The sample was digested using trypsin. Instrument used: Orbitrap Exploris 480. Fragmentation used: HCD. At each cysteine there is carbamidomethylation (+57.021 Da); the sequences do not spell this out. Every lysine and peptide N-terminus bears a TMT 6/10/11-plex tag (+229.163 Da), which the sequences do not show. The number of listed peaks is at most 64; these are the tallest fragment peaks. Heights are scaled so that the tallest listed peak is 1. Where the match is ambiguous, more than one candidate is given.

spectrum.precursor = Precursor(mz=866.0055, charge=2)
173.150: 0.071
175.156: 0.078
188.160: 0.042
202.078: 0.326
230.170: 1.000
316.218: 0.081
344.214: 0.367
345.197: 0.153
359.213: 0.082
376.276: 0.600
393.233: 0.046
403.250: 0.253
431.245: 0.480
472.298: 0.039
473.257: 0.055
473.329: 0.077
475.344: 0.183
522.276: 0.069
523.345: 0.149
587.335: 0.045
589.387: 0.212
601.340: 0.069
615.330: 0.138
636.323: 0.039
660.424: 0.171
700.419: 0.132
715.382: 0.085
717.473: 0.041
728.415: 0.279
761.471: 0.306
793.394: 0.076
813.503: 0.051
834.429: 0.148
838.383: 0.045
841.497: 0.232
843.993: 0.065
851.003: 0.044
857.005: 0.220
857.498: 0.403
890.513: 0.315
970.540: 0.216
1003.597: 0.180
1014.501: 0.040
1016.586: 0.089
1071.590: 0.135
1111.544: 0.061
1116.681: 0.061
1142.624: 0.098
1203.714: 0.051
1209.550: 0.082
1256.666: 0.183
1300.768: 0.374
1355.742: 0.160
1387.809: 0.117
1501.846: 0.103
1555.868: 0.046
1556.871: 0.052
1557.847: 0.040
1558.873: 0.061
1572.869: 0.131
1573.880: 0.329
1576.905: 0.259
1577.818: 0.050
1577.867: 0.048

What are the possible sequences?
NSPSLIETANVK
Probability correct: 0.99

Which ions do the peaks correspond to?
376.276 y1+; 475.344 y2+; 589.387 y3+; 660.424 y4+; 761.471 y5+; 890.513 y6+; 1003.597 y7+; 1116.681 y8+; 1203.714 y9+; 1300.768 y10+; 1387.809 y11+; 344.214 b1+; 431.245 b2+; 615.330 b4+; 728.415 b5+; 841.497 b6+; 970.540 b7+; 1071.590 b8+; 1142.624 b9+; 1256.666 b10+; 1355.742 b11+; 316.218 a1+; 403.250 a2+; 587.335 a4+; 700.419 a5+; 813.503 a6+; 857.005 p-H2O++; 857.498 p-NH3++; 230.170 intact tag

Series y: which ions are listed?
y1, y2, y3, y4, y5, y6, y7, y8, y9, y10 and y11.